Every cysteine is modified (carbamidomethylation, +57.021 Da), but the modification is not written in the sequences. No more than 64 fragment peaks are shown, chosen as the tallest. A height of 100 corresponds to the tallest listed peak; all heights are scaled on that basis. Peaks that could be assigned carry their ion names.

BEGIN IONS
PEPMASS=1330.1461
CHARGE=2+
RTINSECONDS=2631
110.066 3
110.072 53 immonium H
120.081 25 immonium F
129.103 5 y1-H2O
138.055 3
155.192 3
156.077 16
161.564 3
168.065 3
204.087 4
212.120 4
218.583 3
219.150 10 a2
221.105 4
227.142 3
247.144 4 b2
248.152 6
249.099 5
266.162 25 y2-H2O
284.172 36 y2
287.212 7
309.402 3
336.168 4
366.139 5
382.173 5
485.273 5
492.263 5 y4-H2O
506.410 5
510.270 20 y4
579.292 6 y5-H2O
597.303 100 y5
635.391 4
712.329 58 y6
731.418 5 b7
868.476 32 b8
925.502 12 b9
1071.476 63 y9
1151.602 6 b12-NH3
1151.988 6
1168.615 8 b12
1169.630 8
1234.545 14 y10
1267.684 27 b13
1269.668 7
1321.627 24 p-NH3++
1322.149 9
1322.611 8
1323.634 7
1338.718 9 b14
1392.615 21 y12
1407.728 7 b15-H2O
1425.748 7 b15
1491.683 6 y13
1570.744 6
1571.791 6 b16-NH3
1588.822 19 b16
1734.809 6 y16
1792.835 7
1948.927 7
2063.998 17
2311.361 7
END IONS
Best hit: FVLSGNLHGGSVVASYPFDDSPEHK, probability 0.99
Modifications: none
Elemental formula: C120H175N31O38
Mass error: +2.3 ppm
Bond coverage: 13 of 24
Protein match: Carboxypeptidase D (CPD, O75976)
Residues: 250-274
Measured neutral mass: 2658.278 Da

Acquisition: The origin of the sample is Homo sapiens. Cleaved with trypsin. Fragmentation: HCD.